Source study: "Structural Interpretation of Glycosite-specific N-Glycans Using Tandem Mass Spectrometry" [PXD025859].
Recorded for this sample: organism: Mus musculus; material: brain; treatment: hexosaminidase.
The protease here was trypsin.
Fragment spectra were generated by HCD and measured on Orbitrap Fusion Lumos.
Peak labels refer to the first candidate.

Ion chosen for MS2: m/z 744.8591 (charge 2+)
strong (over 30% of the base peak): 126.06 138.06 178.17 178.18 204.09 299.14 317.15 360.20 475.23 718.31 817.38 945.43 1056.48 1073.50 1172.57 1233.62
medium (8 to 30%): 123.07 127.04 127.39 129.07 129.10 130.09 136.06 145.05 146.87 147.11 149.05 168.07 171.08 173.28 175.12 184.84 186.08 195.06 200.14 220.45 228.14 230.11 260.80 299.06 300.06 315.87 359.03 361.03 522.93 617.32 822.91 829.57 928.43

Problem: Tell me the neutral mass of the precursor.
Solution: 1487.704 Da, where the mass equals 2 times (m/z − 1.00728).

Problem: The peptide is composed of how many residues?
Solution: A total of 13 residues.

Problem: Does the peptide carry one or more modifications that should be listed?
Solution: Modifications to report: none.

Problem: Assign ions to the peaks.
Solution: 175.12 -> y1 | 360.20 -> y3 | 475.23 -> y4 | 718.31 -> y6 | 817.38 -> y7 | 945.43 -> y8 | 1073.50 -> y9 | 1172.57 -> y10 | 317.15 -> b3 | 1056.48 -> y9-NH3 | 171.08 -> b2-H2O | 299.14 -> b3-H2O | 200.14 -> QV-CO internal | 228.14 -> QV internal | 230.11 -> TQ internal

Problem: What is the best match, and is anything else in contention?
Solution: STQVQQVQDDGQR
Probability correct: 0.99
Runners-up: none

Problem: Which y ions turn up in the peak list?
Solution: y1, y3, y4, y6, y7, y8, y9 and y10.

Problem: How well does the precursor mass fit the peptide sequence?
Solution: Theory gives m/z 744.8555; the error is then +4.8 ppm.

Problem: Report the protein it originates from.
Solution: Spectrin beta chain (Sptbn2, Q68FG2, Mus musculus), residues 1853 to 1865.